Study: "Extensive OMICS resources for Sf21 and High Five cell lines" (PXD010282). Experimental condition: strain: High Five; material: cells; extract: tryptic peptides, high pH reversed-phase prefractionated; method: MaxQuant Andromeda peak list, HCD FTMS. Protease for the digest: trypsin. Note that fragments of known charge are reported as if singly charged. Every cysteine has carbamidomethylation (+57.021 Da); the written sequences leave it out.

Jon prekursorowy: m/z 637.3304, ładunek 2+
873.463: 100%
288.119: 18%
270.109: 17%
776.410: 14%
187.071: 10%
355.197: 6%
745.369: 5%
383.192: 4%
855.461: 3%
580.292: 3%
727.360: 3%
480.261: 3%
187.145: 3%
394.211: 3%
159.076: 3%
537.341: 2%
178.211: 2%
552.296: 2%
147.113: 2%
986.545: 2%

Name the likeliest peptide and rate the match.
#1 GETLPPAQWFK	0.99

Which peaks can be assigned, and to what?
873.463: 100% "y7"
288.119: 18% "b3"
270.109: 17% "b3-H2O"
776.410: 14% "y6"
187.071: 10% "b2"
355.197: 6% "none"
745.369: 5% "none"
383.192: 4% "b4-H2O"
855.461: 3% "none"
580.292: 3% "int. PPAQW"
727.360: 3% "int. PPAQWF"
480.261: 3% "y3"
187.145: 3% "none"
394.211: 3% "int. PPAQ"
159.076: 3% "a2"
537.341: 2% "none"
178.211: 2% "none"
552.296: 2% "none"
147.113: 2% "y1"
986.545: 2% "y8"

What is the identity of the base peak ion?
It is y7 at m/z 873.463: the last 7 residues (PPAQWFK), charge 1+.

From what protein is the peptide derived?
Serine protease K12H4.7 (LOC113496074, A0A7E5VRR0, Trichoplusia ni), residues 41 to 51.

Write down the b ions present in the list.
b2 and b3.